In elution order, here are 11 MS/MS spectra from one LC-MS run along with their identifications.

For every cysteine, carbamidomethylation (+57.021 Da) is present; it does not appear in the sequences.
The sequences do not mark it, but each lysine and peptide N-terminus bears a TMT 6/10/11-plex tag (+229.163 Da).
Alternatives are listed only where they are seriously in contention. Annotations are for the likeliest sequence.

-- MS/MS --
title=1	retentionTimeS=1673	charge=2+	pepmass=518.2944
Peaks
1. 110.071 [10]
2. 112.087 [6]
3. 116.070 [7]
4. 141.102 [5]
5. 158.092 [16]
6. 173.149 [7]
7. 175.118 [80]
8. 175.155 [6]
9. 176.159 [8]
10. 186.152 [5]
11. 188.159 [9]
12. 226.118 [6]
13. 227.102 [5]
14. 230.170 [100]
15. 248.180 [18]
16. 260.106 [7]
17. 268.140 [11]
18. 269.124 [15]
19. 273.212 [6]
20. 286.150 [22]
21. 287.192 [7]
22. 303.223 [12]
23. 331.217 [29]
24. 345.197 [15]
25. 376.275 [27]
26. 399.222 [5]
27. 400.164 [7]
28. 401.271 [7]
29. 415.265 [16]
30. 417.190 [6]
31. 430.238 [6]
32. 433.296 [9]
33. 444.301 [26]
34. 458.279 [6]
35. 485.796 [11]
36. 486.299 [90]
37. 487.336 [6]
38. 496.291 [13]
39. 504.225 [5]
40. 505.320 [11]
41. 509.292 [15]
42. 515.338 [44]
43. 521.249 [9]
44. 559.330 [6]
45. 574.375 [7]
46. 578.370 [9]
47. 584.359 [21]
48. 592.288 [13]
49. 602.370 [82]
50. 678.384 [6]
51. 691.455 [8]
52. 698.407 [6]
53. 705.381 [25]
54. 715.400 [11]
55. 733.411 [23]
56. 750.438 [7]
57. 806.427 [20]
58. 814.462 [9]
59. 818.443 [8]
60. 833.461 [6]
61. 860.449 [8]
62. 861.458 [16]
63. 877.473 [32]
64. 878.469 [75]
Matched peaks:
175.12 y_1 +R
521.25 y_4 +SMQ
592.29 y_5 +A
331.22 b_1 +T
444.30 b_2 +L
515.34 b_3 +A
602.37 b_4 +S
733.41 b_5 +M
158.09 y_1-NH3
286.15 y_2-NH3
417.19 y_3-NH3
504.23 y_4-NH3
584.36 b_4-H2O
715.40 b_5-H2O
303.22 a_1
574.38 a_4
509.29 prec-H2O²⁺
260.11 int MQ
112.09 imm. R-NH3
230.17 cleaved tag
Hits:
* TLASMQR (99%)
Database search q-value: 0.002

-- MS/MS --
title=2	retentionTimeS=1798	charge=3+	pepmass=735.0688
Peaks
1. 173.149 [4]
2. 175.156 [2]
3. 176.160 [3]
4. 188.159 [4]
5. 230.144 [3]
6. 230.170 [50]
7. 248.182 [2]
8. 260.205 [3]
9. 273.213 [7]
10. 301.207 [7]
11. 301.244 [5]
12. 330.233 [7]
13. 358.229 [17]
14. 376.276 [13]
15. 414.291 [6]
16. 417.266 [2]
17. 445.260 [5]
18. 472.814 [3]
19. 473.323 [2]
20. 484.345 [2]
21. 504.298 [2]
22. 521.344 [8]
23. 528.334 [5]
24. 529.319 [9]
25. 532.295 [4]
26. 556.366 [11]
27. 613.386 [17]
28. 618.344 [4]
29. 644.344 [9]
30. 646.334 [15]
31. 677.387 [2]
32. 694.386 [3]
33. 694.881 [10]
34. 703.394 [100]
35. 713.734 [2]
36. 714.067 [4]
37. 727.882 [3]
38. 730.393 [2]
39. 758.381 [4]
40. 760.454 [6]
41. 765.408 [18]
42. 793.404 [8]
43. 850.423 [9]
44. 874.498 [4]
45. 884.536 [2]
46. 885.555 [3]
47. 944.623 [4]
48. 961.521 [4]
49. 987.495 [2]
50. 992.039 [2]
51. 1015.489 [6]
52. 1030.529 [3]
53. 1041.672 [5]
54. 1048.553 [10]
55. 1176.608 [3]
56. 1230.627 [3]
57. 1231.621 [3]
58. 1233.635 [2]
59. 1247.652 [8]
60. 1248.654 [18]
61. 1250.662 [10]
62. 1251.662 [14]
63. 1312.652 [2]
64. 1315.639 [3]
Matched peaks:
376.28 y_1 +K
944.62 y_4 +PNK
472.81 y_4²⁺
1041.67 y_5 +P
521.34 y_5²⁺
301.21 b_1 +A
414.29 b_2 +I
529.32 b_3 +D
644.34 b_4 +D
758.38 b_5 +N
1015.49 b_7 +QE
273.21 a_1
730.39 a_5
987.50 a_7
713.73 prec-CH4SO³⁺
230.17 cleaved tag
714.07 prec-CH4SO³⁺+i
Hits:
* AIDDNQEM[+15.9949]PPNKK (99%)
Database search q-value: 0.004

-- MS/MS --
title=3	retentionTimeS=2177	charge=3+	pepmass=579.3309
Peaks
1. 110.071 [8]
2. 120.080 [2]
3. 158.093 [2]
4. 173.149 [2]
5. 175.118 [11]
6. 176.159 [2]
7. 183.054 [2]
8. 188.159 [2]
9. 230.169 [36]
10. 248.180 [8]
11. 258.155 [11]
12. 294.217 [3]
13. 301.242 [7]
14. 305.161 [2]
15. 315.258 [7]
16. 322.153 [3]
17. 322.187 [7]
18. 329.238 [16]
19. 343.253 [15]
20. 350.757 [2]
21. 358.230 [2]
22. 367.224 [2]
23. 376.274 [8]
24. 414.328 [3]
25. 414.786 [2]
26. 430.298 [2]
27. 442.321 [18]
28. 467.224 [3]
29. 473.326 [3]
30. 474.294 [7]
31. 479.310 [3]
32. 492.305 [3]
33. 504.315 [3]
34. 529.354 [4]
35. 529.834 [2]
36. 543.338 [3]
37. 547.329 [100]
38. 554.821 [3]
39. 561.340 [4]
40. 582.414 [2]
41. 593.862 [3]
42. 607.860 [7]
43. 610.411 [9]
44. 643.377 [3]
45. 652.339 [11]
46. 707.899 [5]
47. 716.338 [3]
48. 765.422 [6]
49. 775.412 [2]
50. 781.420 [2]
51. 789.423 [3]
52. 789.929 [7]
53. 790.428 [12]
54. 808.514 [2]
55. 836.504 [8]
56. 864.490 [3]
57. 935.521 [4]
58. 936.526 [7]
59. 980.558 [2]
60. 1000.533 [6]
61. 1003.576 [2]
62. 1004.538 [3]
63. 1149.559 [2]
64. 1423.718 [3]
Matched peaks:
175.12 y_1 +R
322.19 y_2 +F
1149.56 y_9
294.22 b_1²⁺ +K
350.76 b_2²⁺ +L
414.79 b_3²⁺ +Q
479.31 b_4²⁺ +E
543.34 b_5²⁺ +Q
607.86 b_6²⁺ +E
643.38 b_7²⁺ +A
707.90 b_8²⁺ +E
158.09 y_1-NH3
305.16 y_2-NH3
120.08 imm. F
230.17 cleaved tag
Hits:
* KLQEQEAEFR (90%)
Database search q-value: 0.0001

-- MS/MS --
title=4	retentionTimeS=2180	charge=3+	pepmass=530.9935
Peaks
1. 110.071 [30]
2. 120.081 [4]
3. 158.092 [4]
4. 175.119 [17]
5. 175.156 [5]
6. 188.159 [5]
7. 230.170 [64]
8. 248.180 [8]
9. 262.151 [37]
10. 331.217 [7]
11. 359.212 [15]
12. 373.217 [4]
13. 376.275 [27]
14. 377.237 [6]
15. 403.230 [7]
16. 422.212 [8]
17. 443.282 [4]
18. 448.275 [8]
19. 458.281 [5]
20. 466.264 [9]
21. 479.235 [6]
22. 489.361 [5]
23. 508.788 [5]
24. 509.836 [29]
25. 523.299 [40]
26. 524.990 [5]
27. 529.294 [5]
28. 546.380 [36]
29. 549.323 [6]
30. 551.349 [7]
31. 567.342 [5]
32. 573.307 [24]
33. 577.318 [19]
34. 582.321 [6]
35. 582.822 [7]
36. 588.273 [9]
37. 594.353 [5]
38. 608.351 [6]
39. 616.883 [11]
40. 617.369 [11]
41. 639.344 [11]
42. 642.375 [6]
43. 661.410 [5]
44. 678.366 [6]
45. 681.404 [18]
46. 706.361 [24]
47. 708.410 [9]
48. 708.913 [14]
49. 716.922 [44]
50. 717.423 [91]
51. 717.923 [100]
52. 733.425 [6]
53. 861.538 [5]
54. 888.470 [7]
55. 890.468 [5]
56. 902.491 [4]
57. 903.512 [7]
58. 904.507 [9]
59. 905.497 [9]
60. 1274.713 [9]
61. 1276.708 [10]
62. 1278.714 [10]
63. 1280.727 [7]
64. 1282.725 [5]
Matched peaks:
376.28 y_1 +K
489.36 y_2 +L
546.38 y_3 +G
661.41 y_4 +D
509.84 y_5²⁺ +K
616.88 y_7²⁺ +VD
359.21 b_1 +E
458.28 b_2 +V
573.31 b_3 +D
523.30 b_5²⁺ +KD
608.35 b_7²⁺ +GL
331.22 a_1
524.99 prec-H2O³⁺
230.17 cleaved tag
Hits:
* EVDKDGLK (99%)
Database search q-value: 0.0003

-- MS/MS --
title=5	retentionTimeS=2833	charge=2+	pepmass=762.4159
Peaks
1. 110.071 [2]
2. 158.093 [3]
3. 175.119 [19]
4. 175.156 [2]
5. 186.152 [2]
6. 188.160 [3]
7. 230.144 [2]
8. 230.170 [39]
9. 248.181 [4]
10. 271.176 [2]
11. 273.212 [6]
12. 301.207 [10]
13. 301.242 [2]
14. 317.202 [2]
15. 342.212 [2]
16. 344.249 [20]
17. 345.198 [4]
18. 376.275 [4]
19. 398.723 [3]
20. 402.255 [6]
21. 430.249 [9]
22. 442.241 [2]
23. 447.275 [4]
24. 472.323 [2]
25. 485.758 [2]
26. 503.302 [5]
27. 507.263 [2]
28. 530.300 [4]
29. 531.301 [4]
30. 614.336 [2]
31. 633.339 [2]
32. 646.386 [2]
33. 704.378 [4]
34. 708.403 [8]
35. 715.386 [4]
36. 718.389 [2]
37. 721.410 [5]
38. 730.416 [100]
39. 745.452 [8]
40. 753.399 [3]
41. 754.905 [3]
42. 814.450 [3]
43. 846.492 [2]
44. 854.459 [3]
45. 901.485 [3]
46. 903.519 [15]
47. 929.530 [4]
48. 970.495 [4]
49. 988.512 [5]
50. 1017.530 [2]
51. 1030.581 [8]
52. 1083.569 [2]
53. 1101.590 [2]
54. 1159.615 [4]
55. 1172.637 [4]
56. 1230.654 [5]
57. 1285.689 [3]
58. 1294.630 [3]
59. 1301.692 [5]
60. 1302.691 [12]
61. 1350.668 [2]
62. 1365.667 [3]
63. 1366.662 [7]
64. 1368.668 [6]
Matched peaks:
175.12 y_1 +R
472.32 y_4 +LAI
646.39 y_6 +SS
745.45 y_7 +V
301.21 b_1 +A
430.25 b_2 +E
531.30 b_3 +T
158.09 y_1-NH3
271.18 y_2-NH3
342.21 y_3-NH3
1030.58 y_10-CH4SO
614.34 b_4-CH4SO
814.45 b_6-CH4SO
901.49 b_7-CH4SO
988.51 b_8-CH4SO
1101.59 b_9-CH4SO
1172.64 b_10-CH4SO
273.21 a_1
402.26 a_2
503.30 a_3
730.42 prec-CH4SO²⁺
230.17 cleaved tag
Hits:
* AETM[+15.9949]TVSSLAIR (99%)
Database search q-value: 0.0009

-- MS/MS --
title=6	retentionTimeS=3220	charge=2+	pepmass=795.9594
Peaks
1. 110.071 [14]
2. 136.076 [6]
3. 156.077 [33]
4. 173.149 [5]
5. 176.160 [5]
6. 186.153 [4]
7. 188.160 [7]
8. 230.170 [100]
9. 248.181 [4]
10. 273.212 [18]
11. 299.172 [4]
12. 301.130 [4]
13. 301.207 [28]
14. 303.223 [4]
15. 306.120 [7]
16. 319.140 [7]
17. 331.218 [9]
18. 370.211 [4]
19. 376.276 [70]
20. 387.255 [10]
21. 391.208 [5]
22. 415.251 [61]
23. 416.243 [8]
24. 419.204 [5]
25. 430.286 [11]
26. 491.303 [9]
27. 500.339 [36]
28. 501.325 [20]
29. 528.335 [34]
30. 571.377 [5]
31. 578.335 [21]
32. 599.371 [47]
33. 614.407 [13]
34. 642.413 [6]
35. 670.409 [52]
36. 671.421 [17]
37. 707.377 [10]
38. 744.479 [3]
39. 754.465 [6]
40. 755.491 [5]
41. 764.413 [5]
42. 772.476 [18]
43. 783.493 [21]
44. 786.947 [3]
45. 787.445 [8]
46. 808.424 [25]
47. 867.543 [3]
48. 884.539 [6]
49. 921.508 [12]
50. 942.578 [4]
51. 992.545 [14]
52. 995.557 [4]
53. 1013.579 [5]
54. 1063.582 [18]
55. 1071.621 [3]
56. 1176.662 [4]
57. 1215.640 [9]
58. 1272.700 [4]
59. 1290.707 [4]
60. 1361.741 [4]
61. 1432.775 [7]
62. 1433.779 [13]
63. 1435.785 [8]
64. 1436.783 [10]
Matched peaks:
376.28 y_1 +K
491.30 y_2 +D
578.34 y_3 +S
707.38 y_4 +E
808.42 y_5 +T
921.51 y_6 +I
992.55 y_7 +A
1063.58 y_8 +A
1176.66 y_9 +I
1290.71 y_10 +N
301.21 b_1 +A
415.25 b_2 +N
528.34 b_3 +I
599.37 b_4 +A
670.41 b_5 +A
783.49 b_6 +I
884.54 b_7 +T
1013.58 b_8 +E
1215.64 b_10 +SD
1272.70 y_10-H2O
273.21 a_1
387.26 a_2
500.34 a_3
571.38 a_4
642.41 a_5
786.95 prec-H2O²⁺
787.45 prec-NH3²⁺
299.17 int NIA
370.21 int NIAA
230.17 cleaved tag
Hits:
* ANIAAITESDK (99%)
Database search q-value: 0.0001

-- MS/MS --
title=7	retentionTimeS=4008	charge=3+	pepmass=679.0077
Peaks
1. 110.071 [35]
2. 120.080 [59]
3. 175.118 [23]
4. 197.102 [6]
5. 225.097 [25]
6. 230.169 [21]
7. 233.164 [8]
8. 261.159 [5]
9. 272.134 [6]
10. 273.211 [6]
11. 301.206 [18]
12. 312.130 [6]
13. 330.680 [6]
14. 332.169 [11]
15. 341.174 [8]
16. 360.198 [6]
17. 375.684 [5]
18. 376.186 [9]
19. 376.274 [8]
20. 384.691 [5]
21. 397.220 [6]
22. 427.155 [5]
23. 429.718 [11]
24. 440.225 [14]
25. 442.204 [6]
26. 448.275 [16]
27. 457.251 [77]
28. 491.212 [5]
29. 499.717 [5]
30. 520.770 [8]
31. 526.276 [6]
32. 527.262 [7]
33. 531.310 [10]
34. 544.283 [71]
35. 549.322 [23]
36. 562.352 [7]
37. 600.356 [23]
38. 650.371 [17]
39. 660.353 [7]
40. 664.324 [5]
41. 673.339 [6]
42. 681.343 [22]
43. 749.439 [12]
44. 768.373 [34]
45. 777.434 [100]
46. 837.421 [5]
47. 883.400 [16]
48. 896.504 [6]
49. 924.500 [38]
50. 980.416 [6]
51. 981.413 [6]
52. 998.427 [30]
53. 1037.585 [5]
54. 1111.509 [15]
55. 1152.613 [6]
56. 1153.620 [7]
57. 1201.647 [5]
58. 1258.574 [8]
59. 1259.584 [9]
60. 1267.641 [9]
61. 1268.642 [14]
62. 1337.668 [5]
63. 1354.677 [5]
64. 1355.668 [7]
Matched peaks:
175.12 y_1 +R
360.20 y_3 +AN
457.25 y_4 +P
544.28 y_5 +S
681.34 y_6 +H
341.17 y_6²⁺
768.37 y_7 +S
384.69 y_7²⁺
883.40 y_8 +D
442.20 y_8²⁺
998.43 y_9 +D
499.72 y_9²⁺
1111.51 y_10 +L
1258.57 y_11 +F
301.21 b_1 +A
448.28 b_2 +F
549.32 b_3 +T
777.43 b_5 +EV
924.50 b_6 +F
1037.59 b_7 +L
1152.61 b_8 +D
1267.64 b_9 +D
1354.68 b_10 +S
272.13 y_2-NH3
440.23 y_4-NH3
526.28 y_5-H2O
527.26 y_5-NH3
332.17 y_6-H2O²⁺
375.68 y_7-H2O²⁺
980.42 y_9-H2O
531.31 b_3-H2O
660.35 b_4-H2O
273.21 a_1
749.44 a_5
896.50 a_6
197.10 int SH-CO
225.10 int SH
233.16 int FL-CO
261.16 int FL
312.13 int SHS
376.19 int EVF
427.16 int DSHS
491.21 int FLDD
110.07 imm. H
120.08 imm. F
230.17 cleaved tag
981.41 y_9-H2O+i
1153.62 b_8+i
1259.58 y_11+i
Hits:
* AFTEVFLDDSHSPANR (99%)
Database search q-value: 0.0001

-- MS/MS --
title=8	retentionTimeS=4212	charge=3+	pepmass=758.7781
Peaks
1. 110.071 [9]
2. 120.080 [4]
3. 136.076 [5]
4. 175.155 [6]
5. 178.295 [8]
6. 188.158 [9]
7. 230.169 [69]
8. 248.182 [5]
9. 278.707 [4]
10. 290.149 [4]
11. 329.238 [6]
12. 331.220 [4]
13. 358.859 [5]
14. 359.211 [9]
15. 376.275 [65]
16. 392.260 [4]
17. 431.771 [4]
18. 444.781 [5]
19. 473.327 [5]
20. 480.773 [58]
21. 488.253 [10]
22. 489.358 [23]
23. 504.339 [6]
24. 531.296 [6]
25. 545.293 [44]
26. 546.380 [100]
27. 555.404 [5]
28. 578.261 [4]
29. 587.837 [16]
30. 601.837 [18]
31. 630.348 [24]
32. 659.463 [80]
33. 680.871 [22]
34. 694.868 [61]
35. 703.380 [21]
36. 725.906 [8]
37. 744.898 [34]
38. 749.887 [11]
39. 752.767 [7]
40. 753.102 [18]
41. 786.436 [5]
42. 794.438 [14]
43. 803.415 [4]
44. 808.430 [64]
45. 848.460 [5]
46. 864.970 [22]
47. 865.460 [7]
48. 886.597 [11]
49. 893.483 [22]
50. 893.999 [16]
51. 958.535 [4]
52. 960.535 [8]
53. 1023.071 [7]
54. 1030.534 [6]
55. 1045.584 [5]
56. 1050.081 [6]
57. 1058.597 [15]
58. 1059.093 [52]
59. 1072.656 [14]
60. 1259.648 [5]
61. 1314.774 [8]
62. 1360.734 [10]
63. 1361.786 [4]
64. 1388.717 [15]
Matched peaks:
376.28 y_1 +K
489.36 y_2 +L
546.38 y_3 +G
659.46 y_4 +L
886.60 y_6 +QV
1072.66 y_8 +GE
1314.77 y_10 +EL
359.21 b_1 +E
488.25 b_2 +E
960.54 b_4 +KD
480.77 b_4²⁺
545.29 b_5²⁺ +E
601.84 b_6²⁺ +L
630.35 b_7²⁺ +G
1388.72 b_8 +E
694.87 b_8²⁺
808.43 b_10²⁺ +QV
864.97 b_11²⁺ +L
893.48 b_12²⁺ +G
749.89 b_9-H2O²⁺
331.22 a_1
1360.73 a_8
752.77 prec-H2O³⁺
753.10 prec-NH3³⁺
230.17 cleaved tag
Hits:
* EEKDELGEQVLGLK (99%)
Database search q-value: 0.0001

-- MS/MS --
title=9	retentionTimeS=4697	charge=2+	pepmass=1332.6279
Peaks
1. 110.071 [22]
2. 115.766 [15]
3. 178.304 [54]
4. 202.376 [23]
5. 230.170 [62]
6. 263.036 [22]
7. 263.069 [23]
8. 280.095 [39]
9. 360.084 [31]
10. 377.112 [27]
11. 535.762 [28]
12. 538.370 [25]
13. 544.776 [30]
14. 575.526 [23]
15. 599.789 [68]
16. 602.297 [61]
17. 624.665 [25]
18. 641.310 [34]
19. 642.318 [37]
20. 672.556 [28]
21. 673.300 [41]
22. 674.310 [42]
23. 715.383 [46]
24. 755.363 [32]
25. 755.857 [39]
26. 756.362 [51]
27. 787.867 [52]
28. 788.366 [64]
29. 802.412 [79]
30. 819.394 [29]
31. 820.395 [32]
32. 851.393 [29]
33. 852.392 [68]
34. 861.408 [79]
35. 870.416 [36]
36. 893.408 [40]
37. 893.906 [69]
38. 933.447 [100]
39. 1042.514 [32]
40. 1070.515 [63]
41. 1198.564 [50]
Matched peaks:
280.10 y_2 +NM[+15.9949]
602.30 b_3 +EEN
715.38 b_4 +L
802.41 b_5 +S
933.45 b_6 +M
1070.52 b_7 +H
1198.56 b_8 +Q
851.39 b_12²⁺
263.07 y_2-NH3
377.11 y_3-NH3
893.41 b_13-NH3²⁺
1042.51 a_7
110.07 imm. H
230.17 cleaved tag
893.91 b_13-NH3²⁺+i
Hits:
* EENLSMHQM[+15.9949]LDQTLLELNNM[+15.9949] (90%)
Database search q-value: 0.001

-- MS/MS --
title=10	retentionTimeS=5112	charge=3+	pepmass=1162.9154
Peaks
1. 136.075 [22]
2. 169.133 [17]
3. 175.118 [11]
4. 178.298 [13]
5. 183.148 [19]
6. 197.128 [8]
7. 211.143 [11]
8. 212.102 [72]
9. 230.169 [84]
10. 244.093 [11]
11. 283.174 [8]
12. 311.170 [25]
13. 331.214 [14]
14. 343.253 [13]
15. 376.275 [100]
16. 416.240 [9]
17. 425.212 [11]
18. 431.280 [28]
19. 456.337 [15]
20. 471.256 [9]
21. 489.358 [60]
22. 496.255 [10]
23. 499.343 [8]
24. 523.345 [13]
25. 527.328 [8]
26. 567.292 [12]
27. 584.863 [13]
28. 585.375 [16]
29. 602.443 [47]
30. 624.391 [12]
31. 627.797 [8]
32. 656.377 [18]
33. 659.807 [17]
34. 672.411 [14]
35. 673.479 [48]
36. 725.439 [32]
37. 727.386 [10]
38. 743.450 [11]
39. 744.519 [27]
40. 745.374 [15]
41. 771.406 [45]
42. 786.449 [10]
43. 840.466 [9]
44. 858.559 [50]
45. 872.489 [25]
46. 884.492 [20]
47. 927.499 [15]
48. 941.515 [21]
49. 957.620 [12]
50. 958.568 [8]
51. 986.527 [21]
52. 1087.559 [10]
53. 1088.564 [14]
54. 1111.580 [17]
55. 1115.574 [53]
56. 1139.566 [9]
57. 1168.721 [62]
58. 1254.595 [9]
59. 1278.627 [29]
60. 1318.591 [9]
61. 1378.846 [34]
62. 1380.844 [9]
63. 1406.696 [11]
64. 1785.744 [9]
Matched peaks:
376.28 y_1 +K
489.36 y_2 +L
602.44 y_3 +I
673.48 y_4 +A
744.52 y_5 +A
858.56 y_6 +N
957.62 y_7 +V
1168.72 y_9 +PN
584.86 y_9²⁺
1378.85 y_11 +PL
331.21 b_1 +T
656.38 b_4-CH4SO
771.41 b_5-CH4SO
884.49 b_6-CH4SO
941.52 b_7-CH4SO
311.17 int PNV
425.21 int PNVN
230.17 cleaved tag
Hits:
* TM[+15.9949]LEDLGM[+15.9949]DNEGDDDPVPLPNVNAAILK (90%)
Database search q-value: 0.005

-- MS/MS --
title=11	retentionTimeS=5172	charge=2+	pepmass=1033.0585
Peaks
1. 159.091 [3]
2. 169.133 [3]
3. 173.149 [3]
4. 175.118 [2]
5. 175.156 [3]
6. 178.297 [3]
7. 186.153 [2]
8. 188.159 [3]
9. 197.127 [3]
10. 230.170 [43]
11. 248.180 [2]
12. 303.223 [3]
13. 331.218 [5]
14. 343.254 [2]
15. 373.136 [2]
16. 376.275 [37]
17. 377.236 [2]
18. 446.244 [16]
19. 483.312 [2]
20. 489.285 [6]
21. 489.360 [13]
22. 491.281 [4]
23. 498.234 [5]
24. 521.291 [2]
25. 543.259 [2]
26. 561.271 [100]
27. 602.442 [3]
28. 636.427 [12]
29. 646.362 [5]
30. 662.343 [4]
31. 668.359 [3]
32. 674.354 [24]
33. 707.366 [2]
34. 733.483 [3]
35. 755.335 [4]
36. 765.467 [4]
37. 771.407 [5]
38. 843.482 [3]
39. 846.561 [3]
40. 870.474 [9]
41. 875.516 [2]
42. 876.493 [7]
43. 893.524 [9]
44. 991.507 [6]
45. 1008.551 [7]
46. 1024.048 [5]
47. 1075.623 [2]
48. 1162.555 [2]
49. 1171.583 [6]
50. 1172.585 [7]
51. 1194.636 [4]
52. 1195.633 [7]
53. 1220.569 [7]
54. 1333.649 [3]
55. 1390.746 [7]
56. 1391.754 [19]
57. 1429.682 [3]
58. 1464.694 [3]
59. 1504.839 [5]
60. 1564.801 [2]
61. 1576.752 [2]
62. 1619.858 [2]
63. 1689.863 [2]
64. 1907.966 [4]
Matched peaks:
376.28 y_1 +K
489.36 y_2 +L
636.43 y_3 +F
765.47 y_4 +E
893.52 y_5 +Q
1008.55 y_6 +D
1194.64 y_7 +W
1390.75 y_9 +PV
331.22 b_1 +T
446.24 b_2 +D
561.27 b_3 +D
674.35 b_4 +I
771.41 b_5 +P
870.47 b_6 +V
1171.58 b_8 +WD
875.52 y_5-H2O
876.49 y_5-NH3
543.26 b_3-H2O
303.22 a_1
646.36 a_4
1024.05 prec-NH3²⁺
169.13 int PV-CO
197.13 int PV
373.14 int DQE
498.23 int PVWD
755.34 int PVWDQE
159.09 imm. W
230.17 cleaved tag
1172.59 b_8+i
1195.63 y_7+i
1391.75 y_9+i
Hits:
* TDDIPVWDQEFLK selected as M+1 (90%)

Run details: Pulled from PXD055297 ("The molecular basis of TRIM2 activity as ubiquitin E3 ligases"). Species listed for the study: Homo sapiens and Mus musculus. Sample details: method: TMT isobaric labelling, high pH reversed-phase fractionation, nanoLC-MS/MS DDA; fraction: fraction 11. Digested with trypsin. The technique used to fragment the peptides was HCD.